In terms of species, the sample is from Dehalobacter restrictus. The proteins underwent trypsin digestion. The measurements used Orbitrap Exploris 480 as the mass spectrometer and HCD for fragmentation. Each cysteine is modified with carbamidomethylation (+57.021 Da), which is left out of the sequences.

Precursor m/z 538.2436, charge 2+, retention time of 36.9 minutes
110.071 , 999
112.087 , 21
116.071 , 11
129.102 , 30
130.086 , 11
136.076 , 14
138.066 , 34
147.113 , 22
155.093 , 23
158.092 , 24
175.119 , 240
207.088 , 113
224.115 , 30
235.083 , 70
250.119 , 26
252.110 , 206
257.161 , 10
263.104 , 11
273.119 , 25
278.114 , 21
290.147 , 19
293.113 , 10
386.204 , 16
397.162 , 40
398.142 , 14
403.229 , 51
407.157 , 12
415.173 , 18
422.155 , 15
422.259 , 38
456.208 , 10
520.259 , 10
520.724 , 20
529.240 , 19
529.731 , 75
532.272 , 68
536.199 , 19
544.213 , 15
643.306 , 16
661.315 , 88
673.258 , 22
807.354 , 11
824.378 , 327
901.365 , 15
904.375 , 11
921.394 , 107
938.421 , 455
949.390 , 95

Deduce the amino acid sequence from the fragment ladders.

The precursor, m/z 538.2436 with charge state 2+, has neutral mass 1074.473 Da.

y ions: C-terminus first, starting mass water plus a proton (19.018):
y1 175.119: +156.101 = R
y2 290.147: +115.028 = D
y3 403.229: +113.082 = L/I
y4 532.272: +129.043 = E
y5 661.315: +129.043 = E
y6 824.378: +163.063 = Y
y7 938.421: +114.043 = N
MH+ exceeds the last y ion by 137.06, corresponding to H

Reading from the N-terminal end, the b series starts at a proton (1.007):
b2 252.110: +251.103 = maybe H + N; order not shown
b3 415.173: +163.063 = Y
b4 544.213: +129.040 = E
b5 673.258: +129.045 = E
b7 901.365: +228.107 = maybe D + L/I, or E + V, or M + P; order not shown
From the final b ion to the whole peptide (MH+ minus water): 156.10 = R

Record: peptide HNYEELDR, matched; mass 1074.473 Da, calculated. The mass differences alone cannot distinguish L from I.

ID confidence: 99%
Peaks accounted for: 110.071 [imm(H)]; 112.087 [imm(R-NH3)]; 136.076 [imm(Y)]; 158.092 [y1-NH3]; 175.119 [y1]; 224.115 [a2]; 235.083 [b2-NH3]; 250.119 [NY-CO internal]; 252.110 [b2]; 273.119 [y2-NH3]; 278.114 [NY internal]; 290.147 [y2]; 293.113 [YE internal]; 386.204 [y3-NH3]; 397.162 [b3-H2O]; 398.142 [b3-NH3]; 403.229 [y3]; 407.157 [NYE internal]; 415.173 [b3]; 422.155 [YEE internal]; 529.240 [prec-H2O²⁺]; 529.731 [prec-NH3²⁺]; 532.272 [y4]; 536.199 [NYEE internal]; 544.213 [b4]; 643.306 [y5-H2O]; 661.315 [y5]; 673.258 [b5]; 807.354 [y6-NH3]; 824.378 [y6]; 901.365 [b7]; 921.394 [y7-NH3]; 938.421 [y7]